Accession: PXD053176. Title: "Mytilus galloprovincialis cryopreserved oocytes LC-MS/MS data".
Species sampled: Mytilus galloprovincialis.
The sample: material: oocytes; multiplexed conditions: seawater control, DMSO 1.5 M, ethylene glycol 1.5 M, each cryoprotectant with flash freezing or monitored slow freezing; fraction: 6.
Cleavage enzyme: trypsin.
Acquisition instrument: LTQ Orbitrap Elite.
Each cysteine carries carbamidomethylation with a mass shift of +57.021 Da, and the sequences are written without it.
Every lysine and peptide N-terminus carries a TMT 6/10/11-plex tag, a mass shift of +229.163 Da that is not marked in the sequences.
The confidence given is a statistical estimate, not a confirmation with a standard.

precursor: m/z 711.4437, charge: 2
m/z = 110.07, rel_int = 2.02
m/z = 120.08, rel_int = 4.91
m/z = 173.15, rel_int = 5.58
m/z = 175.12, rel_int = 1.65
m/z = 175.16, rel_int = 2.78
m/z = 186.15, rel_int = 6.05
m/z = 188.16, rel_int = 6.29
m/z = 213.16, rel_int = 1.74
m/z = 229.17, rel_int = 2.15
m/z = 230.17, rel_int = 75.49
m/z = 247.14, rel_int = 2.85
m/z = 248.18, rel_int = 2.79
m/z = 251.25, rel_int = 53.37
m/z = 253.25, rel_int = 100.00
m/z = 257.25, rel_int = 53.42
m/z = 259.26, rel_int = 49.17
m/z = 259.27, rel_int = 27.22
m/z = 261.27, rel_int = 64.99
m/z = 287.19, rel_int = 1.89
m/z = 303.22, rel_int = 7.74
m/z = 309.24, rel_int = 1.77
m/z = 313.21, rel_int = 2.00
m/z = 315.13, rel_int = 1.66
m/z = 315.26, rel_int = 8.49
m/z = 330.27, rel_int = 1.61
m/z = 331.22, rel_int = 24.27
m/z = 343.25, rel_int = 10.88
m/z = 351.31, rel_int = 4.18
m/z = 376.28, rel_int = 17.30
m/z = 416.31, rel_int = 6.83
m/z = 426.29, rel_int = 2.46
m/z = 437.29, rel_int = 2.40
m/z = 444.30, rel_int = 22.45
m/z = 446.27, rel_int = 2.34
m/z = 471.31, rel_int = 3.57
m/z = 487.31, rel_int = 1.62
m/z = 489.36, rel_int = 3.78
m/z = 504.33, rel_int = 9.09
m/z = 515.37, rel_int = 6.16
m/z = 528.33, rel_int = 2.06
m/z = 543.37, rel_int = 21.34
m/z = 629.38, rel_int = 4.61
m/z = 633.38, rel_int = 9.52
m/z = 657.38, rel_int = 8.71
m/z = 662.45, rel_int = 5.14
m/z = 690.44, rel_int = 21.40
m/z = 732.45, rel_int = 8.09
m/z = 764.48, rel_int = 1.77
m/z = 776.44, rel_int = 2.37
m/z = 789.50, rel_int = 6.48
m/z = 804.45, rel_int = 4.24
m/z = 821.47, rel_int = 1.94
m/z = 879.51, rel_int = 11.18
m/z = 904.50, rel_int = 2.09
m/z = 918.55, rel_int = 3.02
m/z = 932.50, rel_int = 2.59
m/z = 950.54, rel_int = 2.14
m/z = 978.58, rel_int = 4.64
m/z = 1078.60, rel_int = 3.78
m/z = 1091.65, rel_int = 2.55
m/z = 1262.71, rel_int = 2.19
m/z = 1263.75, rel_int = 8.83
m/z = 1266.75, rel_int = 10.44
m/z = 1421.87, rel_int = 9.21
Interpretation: TLVFVEQK
ID confidence: 99%
Modifications: only the fixed ones | Chemical formula: C61[13C]8H114N12[15N]2O17 | Matched intensity: 36% | Bond coverage: 7 of 7 | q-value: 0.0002 | Residues the ladder does not order: none
Explained peaks:
m/z = 110.07, rel_int = 2.02, assignment = n/a
m/z = 120.08, rel_int = 4.91, assignment = F immonium
m/z = 173.15, rel_int = 5.58, assignment = n/a
m/z = 175.12, rel_int = 1.65, assignment = n/a
m/z = 175.16, rel_int = 2.78, assignment = n/a
m/z = 186.15, rel_int = 6.05, assignment = n/a
m/z = 188.16, rel_int = 6.29, assignment = n/a
m/z = 213.16, rel_int = 1.74, assignment = n/a
m/z = 229.17, rel_int = 2.15, assignment = n/a
m/z = 230.17, rel_int = 75.49, assignment = intact tag
m/z = 247.14, rel_int = 2.85, assignment = n/a
m/z = 248.18, rel_int = 2.79, assignment = n/a
m/z = 251.25, rel_int = 53.37, assignment = n/a
m/z = 253.25, rel_int = 100.00, assignment = n/a
m/z = 257.25, rel_int = 53.42, assignment = n/a
m/z = 259.26, rel_int = 49.17, assignment = n/a
m/z = 259.27, rel_int = 27.22, assignment = n/a
m/z = 261.27, rel_int = 64.99, assignment = n/a
m/z = 287.19, rel_int = 1.89, assignment = n/a
m/z = 303.22, rel_int = 7.74, assignment = a1
m/z = 309.24, rel_int = 1.77, assignment = n/a
m/z = 313.21, rel_int = 2.00, assignment = n/a
m/z = 315.13, rel_int = 1.66, assignment = n/a
m/z = 315.26, rel_int = 8.49, assignment = n/a
m/z = 330.27, rel_int = 1.61, assignment = n/a
m/z = 331.22, rel_int = 24.27, assignment = b1
m/z = 343.25, rel_int = 10.88, assignment = n/a
m/z = 351.31, rel_int = 4.18, assignment = n/a
m/z = 376.28, rel_int = 17.30, assignment = y1
m/z = 416.31, rel_int = 6.83, assignment = a2
m/z = 426.29, rel_int = 2.46, assignment = b2-H2O
m/z = 437.29, rel_int = 2.40, assignment = n/a
m/z = 444.30, rel_int = 22.45, assignment = b2
m/z = 446.27, rel_int = 2.34, assignment = n/a
m/z = 471.31, rel_int = 3.57, assignment = n/a
m/z = 487.31, rel_int = 1.62, assignment = y2-NH3
m/z = 489.36, rel_int = 3.78, assignment = n/a
m/z = 504.33, rel_int = 9.09, assignment = y2
m/z = 515.37, rel_int = 6.16, assignment = a3
m/z = 528.33, rel_int = 2.06, assignment = n/a
m/z = 543.37, rel_int = 21.34, assignment = b3
m/z = 629.38, rel_int = 4.61, assignment = n/a
m/z = 633.38, rel_int = 9.52, assignment = y3
m/z = 657.38, rel_int = 8.71, assignment = n/a
m/z = 662.45, rel_int = 5.14, assignment = a4
m/z = 690.44, rel_int = 21.40, assignment = b4
m/z = 732.45, rel_int = 8.09, assignment = y4
m/z = 764.48, rel_int = 1.77, assignment = n/a
m/z = 776.44, rel_int = 2.37, assignment = n/a
m/z = 789.50, rel_int = 6.48, assignment = b5
m/z = 804.45, rel_int = 4.24, assignment = n/a
m/z = 821.47, rel_int = 1.94, assignment = n/a
m/z = 879.51, rel_int = 11.18, assignment = y5
m/z = 904.50, rel_int = 2.09, assignment = n/a
m/z = 918.55, rel_int = 3.02, assignment = b6
m/z = 932.50, rel_int = 2.59, assignment = n/a
m/z = 950.54, rel_int = 2.14, assignment = n/a
m/z = 978.58, rel_int = 4.64, assignment = y6
m/z = 1078.60, rel_int = 3.78, assignment = n/a
m/z = 1091.65, rel_int = 2.55, assignment = n/a
m/z = 1262.71, rel_int = 2.19, assignment = n/a
m/z = 1263.75, rel_int = 8.83, assignment = n/a
m/z = 1266.75, rel_int = 10.44, assignment = n/a
m/z = 1421.87, rel_int = 9.21, assignment = parent